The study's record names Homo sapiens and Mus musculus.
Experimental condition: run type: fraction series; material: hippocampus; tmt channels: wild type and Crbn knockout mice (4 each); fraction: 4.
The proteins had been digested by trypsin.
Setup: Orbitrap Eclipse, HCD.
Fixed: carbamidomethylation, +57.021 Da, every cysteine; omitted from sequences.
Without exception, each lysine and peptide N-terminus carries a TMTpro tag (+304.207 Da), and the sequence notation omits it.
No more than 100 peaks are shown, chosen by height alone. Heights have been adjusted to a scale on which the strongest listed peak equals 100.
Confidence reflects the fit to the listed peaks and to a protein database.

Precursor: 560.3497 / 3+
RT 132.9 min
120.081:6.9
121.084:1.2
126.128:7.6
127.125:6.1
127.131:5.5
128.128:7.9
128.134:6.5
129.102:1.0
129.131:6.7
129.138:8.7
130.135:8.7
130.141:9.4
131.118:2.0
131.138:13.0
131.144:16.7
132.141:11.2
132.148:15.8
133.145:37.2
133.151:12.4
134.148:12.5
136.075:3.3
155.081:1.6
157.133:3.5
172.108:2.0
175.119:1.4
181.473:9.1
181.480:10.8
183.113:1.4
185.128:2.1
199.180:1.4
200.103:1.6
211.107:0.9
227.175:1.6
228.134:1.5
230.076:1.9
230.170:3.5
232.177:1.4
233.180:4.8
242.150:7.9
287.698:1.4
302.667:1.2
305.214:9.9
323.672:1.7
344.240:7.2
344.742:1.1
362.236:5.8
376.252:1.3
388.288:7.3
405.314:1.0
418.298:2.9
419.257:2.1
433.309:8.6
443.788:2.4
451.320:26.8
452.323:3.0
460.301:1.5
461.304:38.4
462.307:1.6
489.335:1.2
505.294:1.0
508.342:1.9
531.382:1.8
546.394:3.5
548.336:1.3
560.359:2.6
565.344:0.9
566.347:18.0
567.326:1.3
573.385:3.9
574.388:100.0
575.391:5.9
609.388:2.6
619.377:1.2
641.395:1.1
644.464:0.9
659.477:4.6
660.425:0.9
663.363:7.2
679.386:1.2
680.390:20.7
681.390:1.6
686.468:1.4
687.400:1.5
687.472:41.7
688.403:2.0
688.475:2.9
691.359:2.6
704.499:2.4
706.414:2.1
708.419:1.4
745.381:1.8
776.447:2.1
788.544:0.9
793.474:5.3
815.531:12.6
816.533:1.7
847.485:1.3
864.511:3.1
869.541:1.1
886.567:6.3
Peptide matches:
1. GVLLQALNDK | firm, 99%
Modifications: only the fixed ones | Precursor error: -0.1 ppm | Share of listed intensity explained: 82% | Backbone bonds with an ion: 9 of 9 | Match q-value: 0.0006 | Observed mass: 1678.027 Da | Order not shown by the fragments: none
Peak identities:
mz,ion
126.128,reporter ion
127.125,reporter ion
127.131,reporter ion
128.128,reporter ion
128.134,reporter ion
129.131,reporter ion
129.138,reporter ion
130.135,reporter ion
130.141,reporter ion
131.138,reporter ion
131.144,reporter ion
132.141,reporter ion
132.148,reporter ion
133.145,reporter ion
133.151,reporter ion
134.148,reporter ion
157.133,int(AL-CO)
172.108,int(QA-CO)
185.128,int(AL)
199.180,int(LL-CO)
200.103,int(QA)
227.175,int(LL)
228.134,int(LN)
230.076,int(ND)
242.150,int(LQ)
305.214,whole tag
362.236,b1
433.309,a2
451.320,y1
452.323,y1 isotope
461.304,b2
462.307,b2 isotope
546.394,a3
548.336,y2-H2O
566.347,y2
574.388,b3
575.391,b3 isotope
659.477,a4
663.363,y3-NH3
680.390,y3
681.390,y3 isotope
687.472,b4
688.475,b4 isotope
776.447,y4-NH3
793.474,y4
815.531,b5
816.533,b5 isotope
847.485,y5-NH3
864.511,y5
869.541,b6-NH3
886.567,b6